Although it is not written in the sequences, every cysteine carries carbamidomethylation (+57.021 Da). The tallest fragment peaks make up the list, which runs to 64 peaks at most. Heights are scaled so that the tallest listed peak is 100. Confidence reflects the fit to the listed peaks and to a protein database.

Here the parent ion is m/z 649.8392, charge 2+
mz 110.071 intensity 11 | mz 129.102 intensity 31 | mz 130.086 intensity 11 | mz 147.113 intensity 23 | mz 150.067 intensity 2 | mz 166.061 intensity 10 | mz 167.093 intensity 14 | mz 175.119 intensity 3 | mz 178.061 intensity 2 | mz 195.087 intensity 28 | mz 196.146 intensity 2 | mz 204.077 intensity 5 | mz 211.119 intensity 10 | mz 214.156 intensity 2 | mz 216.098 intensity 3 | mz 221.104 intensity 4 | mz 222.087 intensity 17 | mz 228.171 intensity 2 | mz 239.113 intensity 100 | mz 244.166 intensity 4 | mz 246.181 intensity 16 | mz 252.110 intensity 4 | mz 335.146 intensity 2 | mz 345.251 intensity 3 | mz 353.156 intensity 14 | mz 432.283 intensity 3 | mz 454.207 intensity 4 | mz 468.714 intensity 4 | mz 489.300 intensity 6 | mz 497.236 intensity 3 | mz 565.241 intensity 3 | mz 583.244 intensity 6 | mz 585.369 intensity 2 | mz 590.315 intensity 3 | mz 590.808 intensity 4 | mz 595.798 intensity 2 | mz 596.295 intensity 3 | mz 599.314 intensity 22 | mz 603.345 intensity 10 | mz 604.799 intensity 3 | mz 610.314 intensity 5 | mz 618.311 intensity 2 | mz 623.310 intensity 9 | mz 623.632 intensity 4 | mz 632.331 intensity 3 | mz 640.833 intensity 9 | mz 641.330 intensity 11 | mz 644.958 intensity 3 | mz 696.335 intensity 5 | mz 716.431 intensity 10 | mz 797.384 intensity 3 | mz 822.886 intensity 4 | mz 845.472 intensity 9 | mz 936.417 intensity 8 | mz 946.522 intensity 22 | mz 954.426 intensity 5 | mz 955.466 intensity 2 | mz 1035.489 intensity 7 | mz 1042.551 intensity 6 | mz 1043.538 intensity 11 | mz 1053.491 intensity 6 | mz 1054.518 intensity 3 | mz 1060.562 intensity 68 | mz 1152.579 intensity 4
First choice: THNTEINGSVVK - firm, 99%
Elemental formula: C54H91N17O20
Precursor error: +0.9 ppm
Intensity explained: 78%
Cleavages seen: 11 of 11
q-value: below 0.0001
Source protein: RRM domain-containing protein (A0A7M7T9T2)
Residues: 263-274
Peak annotations:
| m/z | ion |
|---|---|
| 110.071 | immonium H |
| 129.102 | y1-H2O |
| 130.086 | y1-NH3 |
| 147.113 | y1 |
| 211.119 | a2 |
| 216.098 | internal NT |
| 221.104 | b2-H2O |
| 228.171 | y2-H2O |
| 239.113 | b2 |
| 246.181 | y2 |
| 252.110 | internal HN |
| 335.146 | b3-H2O |
| 345.251 | y3 |
| 353.156 | b3 |
| 432.283 | y4 |
| 454.207 | b4 |
| 468.714 | b9-H2O++ |
| 489.300 | y5 |
| 565.241 | b5-H2O |
| 583.244 | b5 |
| 590.315 | y11-H2O++ |
| 590.808 | y11-NH3++ |
| 599.314 | y11++ |
| 603.345 | y6 |
| 640.833 | precursor-H2O++ |
| 641.330 | precursor-NH3++ |
| 696.335 | b6 |
| 716.431 | y7 |
| 845.472 | y8 |
| 936.417 | b9-H2O |
| 946.522 | y9 |
| 954.426 | b9 |
| 1035.489 | b10-H2O |
| 1042.551 | y10-H2O |
| 1043.538 | y10-NH3 |
| 1053.491 | b10 |
| 1060.562 | y10 |
| 1152.579 | b11 |

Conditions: The sample was prepared from Nasonia vitripennis. enzyme=trypsin. Instrument used: Q Exactive HF.